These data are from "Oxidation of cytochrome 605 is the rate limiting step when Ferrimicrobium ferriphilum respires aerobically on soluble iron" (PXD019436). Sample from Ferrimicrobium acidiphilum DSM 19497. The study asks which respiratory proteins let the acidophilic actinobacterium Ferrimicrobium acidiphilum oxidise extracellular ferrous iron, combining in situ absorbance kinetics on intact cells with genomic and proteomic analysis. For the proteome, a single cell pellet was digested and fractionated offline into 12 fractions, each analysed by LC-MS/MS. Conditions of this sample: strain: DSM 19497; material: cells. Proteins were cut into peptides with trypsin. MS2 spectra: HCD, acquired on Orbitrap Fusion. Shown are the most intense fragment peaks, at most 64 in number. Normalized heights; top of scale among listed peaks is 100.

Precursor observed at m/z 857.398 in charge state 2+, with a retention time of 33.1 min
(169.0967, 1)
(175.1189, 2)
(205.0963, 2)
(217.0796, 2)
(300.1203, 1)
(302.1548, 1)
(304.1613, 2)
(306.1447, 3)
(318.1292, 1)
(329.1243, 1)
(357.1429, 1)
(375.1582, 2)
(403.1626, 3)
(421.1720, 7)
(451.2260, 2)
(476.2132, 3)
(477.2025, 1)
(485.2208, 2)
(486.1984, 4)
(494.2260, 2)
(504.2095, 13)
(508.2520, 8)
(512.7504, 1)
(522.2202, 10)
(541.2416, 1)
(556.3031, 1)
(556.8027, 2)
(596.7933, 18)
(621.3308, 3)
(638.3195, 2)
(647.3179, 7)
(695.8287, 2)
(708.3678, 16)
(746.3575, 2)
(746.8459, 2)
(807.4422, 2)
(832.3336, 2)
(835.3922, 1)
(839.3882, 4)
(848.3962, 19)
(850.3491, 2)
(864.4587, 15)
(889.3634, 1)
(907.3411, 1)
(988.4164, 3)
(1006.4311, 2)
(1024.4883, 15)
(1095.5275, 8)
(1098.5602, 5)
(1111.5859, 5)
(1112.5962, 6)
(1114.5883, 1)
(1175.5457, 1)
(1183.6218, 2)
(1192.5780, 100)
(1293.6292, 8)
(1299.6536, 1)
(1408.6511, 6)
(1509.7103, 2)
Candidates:
#1 FGTDTPAC[Carbamidomethyl]GVSLGFER 99%
Calculated mass: 1712.7828 Da | Bonds covered: 14 of 15 | From protein: Histidine--tRNA ligase (hisS, A0A0D8FTV4) | Residues: 315-330 | Protein's organism: Ferrimicrobium acidiphilum | Order not fixed by the main ion series: F1-G2
Annotation: 169.0967 int PA; 175.1189 y1; 205.0963 b2; 300.1203 int TDT-H2O; 304.1613 y2; 306.1447 b3; 318.1292 int TDT; 403.1626 b4-H2O; 421.1720 b4; 451.2260 y3; 485.2208 int PAC[Carbamidomethyl]GV; 494.2260 a5; 504.2095 b5-H2O; 508.2520 y4; 512.7504 y9 2+; 522.2202 b5; 596.7933 y11 2+; 621.3308 y5; 647.3179 y12 2+; 695.8287 y13-H2O 2+; 708.3678 y6; 746.3575 y14-H2O 2+; 746.8459 y14-NH3 2+; 807.4422 y7; 832.3336 b8-H2O; 848.3962 p-H2O 2+; 850.3491 b8; 864.4587 y8; 988.4164 b10-H2O; 1006.4311 b10; 1024.4883 y9; 1095.5275 y10; 1175.5457 y11-NH3; 1192.5780 y11; 1293.6292 y12; 1408.6511 y13; 1509.7103 y14